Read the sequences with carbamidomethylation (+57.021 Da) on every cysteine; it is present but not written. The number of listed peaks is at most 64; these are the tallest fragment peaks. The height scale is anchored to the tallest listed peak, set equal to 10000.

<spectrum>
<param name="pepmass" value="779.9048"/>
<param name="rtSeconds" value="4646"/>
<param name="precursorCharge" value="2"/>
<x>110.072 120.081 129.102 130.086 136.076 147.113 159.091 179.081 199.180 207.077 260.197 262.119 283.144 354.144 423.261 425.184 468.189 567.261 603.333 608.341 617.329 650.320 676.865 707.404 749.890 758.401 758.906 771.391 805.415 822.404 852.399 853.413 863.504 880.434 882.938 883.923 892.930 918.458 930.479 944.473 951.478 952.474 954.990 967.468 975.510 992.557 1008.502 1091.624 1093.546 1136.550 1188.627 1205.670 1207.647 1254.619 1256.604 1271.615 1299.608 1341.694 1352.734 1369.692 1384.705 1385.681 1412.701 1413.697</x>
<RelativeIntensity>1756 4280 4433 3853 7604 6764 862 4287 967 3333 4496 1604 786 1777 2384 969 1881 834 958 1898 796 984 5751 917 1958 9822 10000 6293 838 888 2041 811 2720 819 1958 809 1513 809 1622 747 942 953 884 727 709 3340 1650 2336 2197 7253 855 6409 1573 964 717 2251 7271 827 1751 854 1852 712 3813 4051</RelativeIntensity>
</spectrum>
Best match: [Carbamyl]-YFNVERVGQYLK (0.99)
Calculated mass: 1557.7940 Da
Precursor error: +0.7 ppm
Intensity explained: 70%
From protein: Anaphase-promoting complex subunit 4 (ANAPC4, Q9UJX5)
Residues: 469-480
Peak assignments: 120.081 F immonium; 129.102 y1-18; 130.086 y1-17; 136.076 Y immonium; 147.113 y1; 179.081 a1; 207.077 b1; 260.197 y2; 262.119 internal FN; 354.144 b2; 423.261 y3; 468.189 b3; 567.261 b4; 603.333 y10^2; 608.341 y5; 650.320 b10^2; 676.865 y11^2; 707.404 y6; 771.391 precursor-17^2; 852.399 b6; 863.504 y7; 951.478 b7; 952.474 b7 M+1; 975.510 y8-17; 992.557 y8; 1008.502 b8; 1091.624 y9; 1136.550 b9; 1188.627 y10-17; 1205.670 y10; 1271.615 a10; 1299.608 b10; 1352.734 y11; 1384.705 a11; 1412.701 b11; 1413.697 b11 M+1

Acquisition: Organism(s): Homo sapiens. Recorded for this sample: strain: U2OS; treatment: untreated; time: 0 h; extract: His10-SUMO-2 conjugate purification (denaturing). The protease used was trypsin. Peptides were fragmented with HCD.